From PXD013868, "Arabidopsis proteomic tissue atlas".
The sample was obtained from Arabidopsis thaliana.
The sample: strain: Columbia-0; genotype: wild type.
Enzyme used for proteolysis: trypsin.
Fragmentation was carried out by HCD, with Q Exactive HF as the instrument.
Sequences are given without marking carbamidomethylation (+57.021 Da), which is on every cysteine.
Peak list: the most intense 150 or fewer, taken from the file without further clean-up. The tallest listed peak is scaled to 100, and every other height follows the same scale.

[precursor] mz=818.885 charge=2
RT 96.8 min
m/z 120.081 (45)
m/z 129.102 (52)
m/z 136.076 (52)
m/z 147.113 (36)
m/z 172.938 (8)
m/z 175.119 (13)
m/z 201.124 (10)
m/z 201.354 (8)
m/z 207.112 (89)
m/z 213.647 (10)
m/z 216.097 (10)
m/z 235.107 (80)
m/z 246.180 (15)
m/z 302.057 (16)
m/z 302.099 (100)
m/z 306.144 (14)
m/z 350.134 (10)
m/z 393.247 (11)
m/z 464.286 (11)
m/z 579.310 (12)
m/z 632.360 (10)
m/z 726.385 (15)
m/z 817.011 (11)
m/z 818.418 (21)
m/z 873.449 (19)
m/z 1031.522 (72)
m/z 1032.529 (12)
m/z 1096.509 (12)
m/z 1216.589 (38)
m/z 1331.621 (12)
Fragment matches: immonium F at 120.08; y1-H2O at 129.10; immonium Y at 136.08; y1 at 147.11; a2 at 207.11; b2 at 235.11; y2 at 246.18; b3 at 306.14; int. YAD at 350.13; y3 at 393.25; y4 at 464.29; y5 at 579.31; y6 at 726.39; y7 at 873.45; y9 at 1031.52; y9 isotope at 1032.53; y11 at 1216.59; y12 at 1331.62
Leading candidate: AYADGQGTFFDAFVK - very strong, 99%
Elemental formula: C77H105N17O23 | Calculated monoisotopic mass: 1635.7569 Da | Intensity explained: 72% | Residues the ladder does not order: A1-Y2, G5-Q6, G7-T8